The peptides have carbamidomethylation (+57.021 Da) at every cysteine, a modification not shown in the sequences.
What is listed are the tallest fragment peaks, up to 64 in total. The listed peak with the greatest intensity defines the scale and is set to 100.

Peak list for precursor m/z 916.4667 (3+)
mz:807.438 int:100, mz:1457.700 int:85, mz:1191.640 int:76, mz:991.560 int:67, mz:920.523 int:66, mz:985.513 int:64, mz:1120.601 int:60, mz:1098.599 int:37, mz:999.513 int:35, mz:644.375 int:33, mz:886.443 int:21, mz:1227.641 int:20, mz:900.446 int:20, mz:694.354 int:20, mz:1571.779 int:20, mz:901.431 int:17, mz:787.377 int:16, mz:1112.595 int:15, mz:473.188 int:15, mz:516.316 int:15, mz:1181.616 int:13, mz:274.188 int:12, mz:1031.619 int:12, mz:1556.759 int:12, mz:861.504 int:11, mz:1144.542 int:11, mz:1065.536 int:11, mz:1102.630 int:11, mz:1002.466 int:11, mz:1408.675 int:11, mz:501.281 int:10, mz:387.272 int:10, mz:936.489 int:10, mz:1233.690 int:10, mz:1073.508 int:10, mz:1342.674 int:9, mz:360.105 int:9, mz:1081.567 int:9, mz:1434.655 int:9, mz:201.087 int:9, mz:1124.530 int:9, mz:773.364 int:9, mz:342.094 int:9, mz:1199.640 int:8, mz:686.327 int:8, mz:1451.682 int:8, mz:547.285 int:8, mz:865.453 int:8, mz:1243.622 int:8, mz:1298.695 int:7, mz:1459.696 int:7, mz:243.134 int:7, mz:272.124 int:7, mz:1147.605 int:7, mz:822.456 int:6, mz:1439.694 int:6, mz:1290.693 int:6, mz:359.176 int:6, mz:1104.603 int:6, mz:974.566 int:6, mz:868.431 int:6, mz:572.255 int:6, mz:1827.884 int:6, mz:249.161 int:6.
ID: YGLSAGHSLVIEDDVAEALYQELVR (99%)
Mass error: -1.1 ppm
Share of listed intensity explained: 66%
Bond coverage: 17 of 24
Order not shown by the fragments: Y1-H7, V24-R25
Peak assignments:
mz:807.438 int:100 (y6), mz:1457.700 int:85 (b14), mz:1191.640 int:76 (y10), mz:991.560 int:67 (y8), mz:920.523 int:66 (y7), mz:985.513 int:64 (b10), mz:1120.601 int:60 (y9), mz:1098.599 int:37 (b11), mz:999.513 int:35 (?), mz:644.375 int:33 (y5), mz:886.443 int:21 (b9), mz:1227.641 int:20 (b12), mz:900.446 int:20 (?), mz:694.354 int:20 (?), mz:1571.779 int:20 (?), mz:901.431 int:17 (?), mz:787.377 int:16 (?), mz:1112.595 int:15 (?), mz:473.188 int:15 (int. IEDD), mz:516.316 int:15 (y4), mz:1181.616 int:13 (?), mz:274.188 int:12 (y2), mz:1031.619 int:12 (?), mz:1556.759 int:12 (b15), mz:861.504 int:11 (?), mz:1144.542 int:11 (?), mz:1065.536 int:11 (?), mz:1102.630 int:11 (?), mz:1002.466 int:11 (?), mz:1408.675 int:11 (?), mz:501.281 int:10 (?), mz:387.272 int:10 (y3), mz:936.489 int:10 (?), mz:1233.690 int:10 (?), mz:1073.508 int:10 (?), mz:1342.674 int:9 (b13), mz:360.105 int:9 (int. EDD), mz:1081.567 int:9 (?), mz:1434.655 int:9 (?), mz:201.087 int:9 (int. AE), mz:1124.530 int:9 (?), mz:773.364 int:9 (b8), mz:342.094 int:9 (int. EDD-H2O), mz:1199.640 int:8 (a12), mz:686.327 int:8 (b7), mz:1451.682 int:8 (?), mz:547.285 int:8 (?), mz:865.453 int:8 (?), mz:1243.622 int:8 (?), mz:1298.695 int:7 (?), mz:1459.696 int:7 (?), mz:243.134 int:7 (int. IE), mz:272.124 int:7 (int. AEA), mz:1147.605 int:7 (?), mz:822.456 int:6 (?), mz:1439.694 int:6 (b14-H2O), mz:1290.693 int:6 (?), mz:359.176 int:6 (?), mz:1104.603 int:6 (?), mz:974.566 int:6 (?), mz:868.431 int:6 (b9-H2O), mz:572.255 int:6 (?), mz:1827.884 int:6 (b18), mz:249.161 int:6 (?).

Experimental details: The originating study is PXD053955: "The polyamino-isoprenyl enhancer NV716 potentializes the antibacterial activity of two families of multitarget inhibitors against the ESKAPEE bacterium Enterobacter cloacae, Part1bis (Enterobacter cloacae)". The sample under study is from Enterobacter cloacae. Experimental condition: strain: ATCC 23355; material: cell lysate; extract: streptavidin enrichment of click-labelled proteins. The digest was prepared with trypsin. The data come from Q Exactive Plus. Fragments with a clear isotope pattern were recalculated as singly charged ions.